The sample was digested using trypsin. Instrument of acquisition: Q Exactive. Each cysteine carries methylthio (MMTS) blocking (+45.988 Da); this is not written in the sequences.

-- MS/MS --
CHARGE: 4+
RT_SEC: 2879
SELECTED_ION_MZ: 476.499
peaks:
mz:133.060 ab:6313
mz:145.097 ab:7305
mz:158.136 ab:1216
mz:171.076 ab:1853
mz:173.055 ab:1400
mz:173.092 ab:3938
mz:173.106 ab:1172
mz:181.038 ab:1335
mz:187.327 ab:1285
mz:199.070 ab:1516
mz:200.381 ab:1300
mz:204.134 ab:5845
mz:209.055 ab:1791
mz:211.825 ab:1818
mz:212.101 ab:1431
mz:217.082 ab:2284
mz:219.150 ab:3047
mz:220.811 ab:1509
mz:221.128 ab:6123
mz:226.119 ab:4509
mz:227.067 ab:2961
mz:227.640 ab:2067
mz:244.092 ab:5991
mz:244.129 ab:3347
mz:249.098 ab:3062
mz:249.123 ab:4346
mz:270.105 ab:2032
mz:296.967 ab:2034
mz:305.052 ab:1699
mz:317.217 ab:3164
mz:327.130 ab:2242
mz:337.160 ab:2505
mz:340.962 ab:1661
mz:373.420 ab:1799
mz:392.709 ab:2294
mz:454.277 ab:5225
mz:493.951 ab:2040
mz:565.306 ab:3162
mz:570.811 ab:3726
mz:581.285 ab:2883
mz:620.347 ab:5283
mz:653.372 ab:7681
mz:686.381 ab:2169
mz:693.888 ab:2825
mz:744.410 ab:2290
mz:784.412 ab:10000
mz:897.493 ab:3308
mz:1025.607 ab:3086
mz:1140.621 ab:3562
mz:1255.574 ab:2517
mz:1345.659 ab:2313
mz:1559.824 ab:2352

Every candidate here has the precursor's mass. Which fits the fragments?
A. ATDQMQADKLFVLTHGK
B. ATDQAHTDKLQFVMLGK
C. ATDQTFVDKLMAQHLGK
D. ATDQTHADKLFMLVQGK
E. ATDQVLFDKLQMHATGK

C

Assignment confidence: confident
Ions assigned: y2 = 204.13 | y3 = 317.22 | y4 = 454.28 | y4(2+) = 227.64 | y6 = 653.37 | y7 = 784.41 | y7(2+) = 392.71 | y8 = 897.49 | y9 = 1025.61 | y10 = 1140.62 | y10(2+) = 570.81 | y11(2+) = 620.35 | y12(2+) = 693.89 | y13(2+) = 744.41 | b2 = 173.09 | y5-17 = 565.31 | b3-18 = 270.11 | a2 = 145.10 | internal TD-18 = 199.07 | internal TD = 217.08 | internal TF-28 = 221.13 | internal DQ = 244.09 | internal DK = 244.13 | internal TF = 249.12 | internal AQH = 337.16